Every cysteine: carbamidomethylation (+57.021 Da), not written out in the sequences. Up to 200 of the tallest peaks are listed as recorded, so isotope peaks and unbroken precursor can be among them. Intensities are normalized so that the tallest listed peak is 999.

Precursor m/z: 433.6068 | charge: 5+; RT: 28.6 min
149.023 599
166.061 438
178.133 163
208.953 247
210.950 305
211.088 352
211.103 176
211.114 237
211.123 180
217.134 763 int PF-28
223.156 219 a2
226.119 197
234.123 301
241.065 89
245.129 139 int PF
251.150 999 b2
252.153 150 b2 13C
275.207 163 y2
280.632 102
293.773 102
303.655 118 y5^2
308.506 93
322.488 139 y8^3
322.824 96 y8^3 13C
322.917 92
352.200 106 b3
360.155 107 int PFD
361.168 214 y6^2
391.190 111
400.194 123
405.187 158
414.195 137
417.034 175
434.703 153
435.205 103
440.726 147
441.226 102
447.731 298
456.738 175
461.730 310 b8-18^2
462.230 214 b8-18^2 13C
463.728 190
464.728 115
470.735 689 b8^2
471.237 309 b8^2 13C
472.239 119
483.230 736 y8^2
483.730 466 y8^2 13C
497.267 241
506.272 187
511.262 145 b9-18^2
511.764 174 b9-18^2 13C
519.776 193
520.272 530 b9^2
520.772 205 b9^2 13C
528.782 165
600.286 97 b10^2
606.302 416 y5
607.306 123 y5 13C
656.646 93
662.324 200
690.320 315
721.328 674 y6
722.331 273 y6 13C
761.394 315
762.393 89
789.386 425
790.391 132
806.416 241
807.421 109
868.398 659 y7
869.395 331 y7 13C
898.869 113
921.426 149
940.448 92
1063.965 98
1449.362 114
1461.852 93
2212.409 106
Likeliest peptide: IHTGDRPYVCPFDGCNKK (99%)
Mods: only the fixed ones | Error: -0.6 ppm | Share of listed intensity explained: 51% | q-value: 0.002 | Protein: Transcriptional repressor protein YY1 (YY1, P25490) | Measured neutral mass: 2162.998 Da

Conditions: The sample was sourced from Homo sapiens. Proteins were digested with trypsin. MS2 spectra: HCD, acquired on Q Exactive HF.